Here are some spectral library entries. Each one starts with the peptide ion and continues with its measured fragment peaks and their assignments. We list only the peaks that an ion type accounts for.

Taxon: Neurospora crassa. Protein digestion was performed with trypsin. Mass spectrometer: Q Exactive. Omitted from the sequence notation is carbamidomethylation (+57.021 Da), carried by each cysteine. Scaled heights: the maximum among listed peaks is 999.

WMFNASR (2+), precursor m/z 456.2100
104.053	157	imm(M)
120.081	677	imm(F)
158.093	176	y1-NH3
159.092	992	imm(W)
175.119	415	y1
290.133	207	a2
318.127	44	b2
333.189	59	y3
430.207	89	y4-NH3
447.230	336	y4
576.291	46	y5-H2O
594.301	999	y5
725.344	606	y6
ID confidence: strong

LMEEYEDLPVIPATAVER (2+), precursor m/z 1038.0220
102.055	35	imm(E)
104.054	24	imm(M)
136.076	118	imm(Y)
169.134	119	internal-PV-CO
175.119	109	y1
197.129	54	internal-PV
217.137	153	a2
233.096	20	internal-ME-CO
241.083	35	internal-EE-H2O
245.078	26	internal-ED
245.132	117	b2
259.093	99	internal-EE
261.091	91	internal-ME
265.120	34	internal-EY-CO
275.104	26	internal-EY-H2O
293.113	85	internal-EY
310.211	38	internal-LPV
326.174	22	internal-DLP
341.185	34	internal-PATA
358.162	22	internal-EDL
374.175	66	b3
390.133	97	internal-MEE
403.232	22	y3
404.146	72	internal-EEY-H2O
408.140	98	internal-YED
422.156	54	internal-EEY
425.242	20	internal-DLPV
440.254	35	internal-PATAV
474.271	32	y4
475.225	25	a4
485.208	19	b4-H2O
503.217	56	b4
521.227	26	internal-YEDL
537.187	21	internal-EYED
553.199	25	internal-MEEY
569.294	27	internal-PATAVE
575.318	21	y5
726.380	47	y7-NH3
743.405	503	y7
856.488	97	y8
910.353	24	b7
955.553	29	y9
1035.589	24	y10-NH3
1052.611	999	y10
1165.699	121	y11
1280.722	82	y12
1409.759	45	y13
ID confidence: very strong

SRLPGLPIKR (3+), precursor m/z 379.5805
112.087	16	imm(R-NH3)
127.087	19	internal-PG-CO
155.082	46	internal-PG
158.093	50	y1-NH3
175.119	522	y1
183.149	222	internal-LP-CO
211.145	74	internal-LP
227.114	169	b2-NH3
242.187	19	internal-IK
244.140	170	b2
257.179	355	y4++
286.188	111	y2-NH3
303.214	304	y2
329.229	49	a3
340.198	58	b3-NH3
357.224	163	b3
399.271	22	y3-NH3
416.299	416	y3
483.305	303	a5
496.324	85	y4-NH3
511.300	999	b5
513.353	748	y4
596.389	430	a6
624.383	185	b6
ID confidence: very strong

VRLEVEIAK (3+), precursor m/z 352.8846
101.108	69	imm(K)
102.056	200	imm(E)
120.081	201	b2-NH3++
129.103	999	y1-H2O
130.087	490	y1-NH3
147.113	899	y1
200.140	99	y2-H2O
201.124	489	y2-NH3
218.150	385	y2
239.151	323	b2-NH3
256.177	223	b2
331.235	122	y3
369.262	106	b3
442.267	155	y4-H2O
460.278	111	y4
470.309	269	a4
498.304	667	b4
569.377	54	a5
597.374	91	b5
726.411	60	b6
ID confidence: very strong